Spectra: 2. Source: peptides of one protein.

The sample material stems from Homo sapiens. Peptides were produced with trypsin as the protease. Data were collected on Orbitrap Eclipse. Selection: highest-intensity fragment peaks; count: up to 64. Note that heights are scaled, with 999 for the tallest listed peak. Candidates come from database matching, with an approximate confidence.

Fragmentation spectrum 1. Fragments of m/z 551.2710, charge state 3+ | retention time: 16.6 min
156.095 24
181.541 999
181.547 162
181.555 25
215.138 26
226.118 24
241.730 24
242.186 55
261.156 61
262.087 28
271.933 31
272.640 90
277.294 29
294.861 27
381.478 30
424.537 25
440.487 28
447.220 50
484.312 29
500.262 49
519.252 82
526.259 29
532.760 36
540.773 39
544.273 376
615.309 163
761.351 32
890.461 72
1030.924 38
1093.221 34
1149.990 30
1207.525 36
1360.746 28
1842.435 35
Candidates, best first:
1. LKEIYENM[Oxidation]APGENK	very high, 99%
Peak identities: {"int APG": 226.118, "b2": 242.186, "y2": 261.156, "y5++": 272.640, "y4": 447.220, "b4": 484.312, "b8++": 519.252, "y5-H2O": 526.259, "y5": 544.273, "y6": 615.309, "y13-NH3++": 761.351, "b7": 890.461}

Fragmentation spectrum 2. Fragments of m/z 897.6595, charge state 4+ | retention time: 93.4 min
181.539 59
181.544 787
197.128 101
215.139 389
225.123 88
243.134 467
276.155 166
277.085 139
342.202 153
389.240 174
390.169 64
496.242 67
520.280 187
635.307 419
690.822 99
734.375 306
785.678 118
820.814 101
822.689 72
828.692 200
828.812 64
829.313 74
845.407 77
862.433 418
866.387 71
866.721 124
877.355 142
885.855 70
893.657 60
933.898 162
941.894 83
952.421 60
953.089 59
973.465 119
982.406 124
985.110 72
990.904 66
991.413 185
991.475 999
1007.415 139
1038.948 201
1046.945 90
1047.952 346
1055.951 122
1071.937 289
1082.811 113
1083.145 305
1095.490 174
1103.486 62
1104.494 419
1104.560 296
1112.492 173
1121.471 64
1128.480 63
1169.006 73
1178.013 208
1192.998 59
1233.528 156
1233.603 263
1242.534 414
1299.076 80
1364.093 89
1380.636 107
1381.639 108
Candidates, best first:
1. EIVPYNMAHNAEHEAC[Carbamidomethyl]DLLM[Oxidation]EIEQVDMLEK	very high, 98%
Peak identities: {"int VP": 197.128, "a2": 215.139, "b2-H2O": 225.123, "b2": 243.134, "y2": 276.155, "int M[Oxidation]E": 277.085, "b3": 342.202, "y3": 389.240, "int LM[Oxidation]E": 390.169, "y8++": 496.242, "y4": 520.280, "y5": 635.307, "y11++": 690.822, "y6": 734.375, "b20+++": 785.678, "b21+++": 828.692, "y7-NH3": 845.407, "y7": 862.433, "b22+++": 866.387, "b22+++ isotope": 866.721, "b16++": 933.898, "y8-H2O": 973.465, "b17-H2O++": 982.406, "b25+++": 985.110, "b17++": 991.413, "y8": 991.475, "b18-H2O++": 1038.948, "b18++": 1047.952, "y27+++": 1082.811, "y27+++ isotope": 1083.145, "b19-H2O++": 1095.490, "b19++": 1104.494, "y9": 1104.560, "b20-H2O++": 1169.006, "b20++": 1178.013, "b21-H2O++": 1233.528, "y10": 1233.603, "b21++": 1242.534, "b22++": 1299.076, "y11": 1380.636, "y11 isotope": 1381.639}

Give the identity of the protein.
26S proteasome non-ATPase regulatory subunit 2 (PSMD2, Q13200).

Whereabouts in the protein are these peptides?
LKEIYENMAPGENK (106-119), EIVPYNMAHNAEHEACDLLMEIEQVDMLEK (190-219).

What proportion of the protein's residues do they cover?
The coverage comes to 44 of 908 residues, or 5%.